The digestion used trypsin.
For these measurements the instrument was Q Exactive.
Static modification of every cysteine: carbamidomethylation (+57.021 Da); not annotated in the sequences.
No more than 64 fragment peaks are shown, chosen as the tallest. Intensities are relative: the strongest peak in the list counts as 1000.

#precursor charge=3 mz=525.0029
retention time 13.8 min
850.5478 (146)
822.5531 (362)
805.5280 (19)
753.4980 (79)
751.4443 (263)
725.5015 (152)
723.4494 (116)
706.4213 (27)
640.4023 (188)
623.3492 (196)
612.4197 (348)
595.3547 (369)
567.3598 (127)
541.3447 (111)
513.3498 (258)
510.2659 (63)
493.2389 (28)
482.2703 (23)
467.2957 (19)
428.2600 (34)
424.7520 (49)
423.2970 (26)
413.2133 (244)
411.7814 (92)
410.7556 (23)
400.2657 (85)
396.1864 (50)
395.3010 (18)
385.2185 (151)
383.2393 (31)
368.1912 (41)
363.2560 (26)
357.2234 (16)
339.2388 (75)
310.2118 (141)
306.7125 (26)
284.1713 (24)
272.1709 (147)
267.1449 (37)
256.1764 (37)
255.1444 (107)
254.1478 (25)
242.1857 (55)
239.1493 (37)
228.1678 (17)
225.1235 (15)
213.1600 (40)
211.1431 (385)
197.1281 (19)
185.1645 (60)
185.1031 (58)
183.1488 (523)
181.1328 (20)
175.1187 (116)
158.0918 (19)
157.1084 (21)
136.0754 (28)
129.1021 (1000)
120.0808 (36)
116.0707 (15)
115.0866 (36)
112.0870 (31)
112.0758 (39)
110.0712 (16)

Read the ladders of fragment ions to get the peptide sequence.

Converting the precursor at m/z 525.0029 (3+) to neutral mass gives 1571.987 Da.

y-ion series, C-terminus onward, starting at 19.018 (water plus a proton):
y1 175.1187: +156.1009 = R
y2 272.1709: +97.0522 = P
y3 400.2657: +128.0948 = K
y4 513.3498: +113.0841 = L/I
y5 612.4197: +99.0699 = V
y6 725.5015: +113.0818 = L/I
y7 822.5531: +97.0516 = P
Delta mass, final y ion to intact peptide (MH+): 750.44 = an unread stretch

From the N-terminus, the b series, with one proton (1.007) as its origin:
b(n) 185.1031: +184.0958 = maybe P + S; order not shown
b(n) 284.1713: +99.0682 = V
b(n) 413.2133: +129.0420 = E
b(n) 510.2659: +97.0526 = P
b(n) 623.3492: +113.0833 = L/I
b(n) 751.4443: +128.0951 = K

Sequence with mass gaps: <184.0958>VEPLKPLVLKPR. Each L may be isoleucine.

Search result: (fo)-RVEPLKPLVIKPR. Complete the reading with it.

184.0958 = (fo)-R (calculated 184.096)
Peptide mass: 1571.988 Da (calculated).

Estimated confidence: fairly confident, 85%
Peak annotations: 112.0870 is R-NH3 immonium, 157.1084 is a1, 158.0918 is y1-NH3, 175.1187 is y1, 183.1488 is int. PL-CO, 185.1031 is b1, 185.1645 is int. LV-CO, 211.1431 is int. PL, 213.1600 is int. LV, 242.1857 is int. LK, 255.1444 is y2-NH3, 256.1764 is a2, 267.1449 is b2-NH3, 272.1709 is y2, 284.1713 is b2, 306.7125 is y5++, 310.2118 is int. PLV, 339.2388 is int. PLK, 363.2560 is y6++, 383.2393 is y3-NH3, 385.2185 is a3, 396.1864 is b3-NH3, 400.2657 is y3, 411.7814 is y7++, 413.2133 is b3, 423.2970 is int. PLVI, 424.7520 is b7++, 482.2703 is a4, 493.2389 is b4-NH3, 510.2659 is b4, 513.3498 is y4, 595.3547 is a5, 612.4197 is y5, 623.3492 is b5, 723.4494 is a6, 725.5015 is y6, 751.4443 is b6, 805.5280 is y7-NH3, 822.5531 is y7